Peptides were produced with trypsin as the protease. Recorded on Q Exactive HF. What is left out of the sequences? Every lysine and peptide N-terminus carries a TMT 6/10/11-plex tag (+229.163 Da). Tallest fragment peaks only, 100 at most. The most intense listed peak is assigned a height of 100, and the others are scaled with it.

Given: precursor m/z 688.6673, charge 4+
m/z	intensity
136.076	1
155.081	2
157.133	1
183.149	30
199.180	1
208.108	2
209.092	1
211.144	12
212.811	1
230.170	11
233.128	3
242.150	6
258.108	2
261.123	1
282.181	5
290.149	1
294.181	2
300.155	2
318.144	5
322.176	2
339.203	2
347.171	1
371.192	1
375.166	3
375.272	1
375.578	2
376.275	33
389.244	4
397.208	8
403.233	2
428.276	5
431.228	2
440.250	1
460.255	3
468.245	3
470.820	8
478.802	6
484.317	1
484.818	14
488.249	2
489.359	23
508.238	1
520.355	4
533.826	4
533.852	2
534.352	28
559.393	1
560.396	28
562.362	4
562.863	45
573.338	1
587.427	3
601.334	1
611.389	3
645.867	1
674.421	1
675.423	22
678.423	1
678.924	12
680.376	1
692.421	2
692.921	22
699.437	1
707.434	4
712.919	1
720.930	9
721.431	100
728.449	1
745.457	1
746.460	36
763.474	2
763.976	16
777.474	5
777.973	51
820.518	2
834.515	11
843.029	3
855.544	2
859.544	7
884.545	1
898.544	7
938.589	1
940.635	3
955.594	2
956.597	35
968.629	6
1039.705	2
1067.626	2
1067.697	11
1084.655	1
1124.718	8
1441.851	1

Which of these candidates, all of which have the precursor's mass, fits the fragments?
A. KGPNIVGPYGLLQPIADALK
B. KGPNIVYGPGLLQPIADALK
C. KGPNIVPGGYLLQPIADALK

Candidate A.

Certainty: 0.99
Peak labels:
721.43,b10 2+
777.97,b11 2+
562.86,b7 2+
746.46,y5
956.60,y7
376.28,y1
183.15,internal-PI-CO
560.40,y3
534.35,b6 2+
489.36,y2
692.92,b9 2+
675.42,y4
484.82,b5 2+
211.14,internal-PI
834.52,b12 2+
1067.70,b6
230.17,cleaved tag
1124.72,b7
397.21,internal-PIAD
859.54,y6
898.54,b13 2+
478.80,y7 2+
968.63,b5
242.15,internal-LQ
318.14,internal-GPY
282.18,internal-PIA
428.28,b4 2+
533.83,y8-H2O 2+
375.17,internal-GPYG
587.43,b1
233.13,internal-PY-CO
468.25,internal-PIADA
940.64,a5
611.39,b8 2+
855.54,b4
1067.63,y8-NH3
300.16,internal-IAD
1039.71,a6
258.11,internal-ADA
339.20,internal-LQP
155.08,internal-GP
431.23,internal-PYGL
136.08,immonium Y
1084.66,y8
1441.85,b10
938.59,y7-H2O
728.45,y5-H2O
712.92,b10-NH3 2+
261.12,internal-PY
371.19,internal-IADA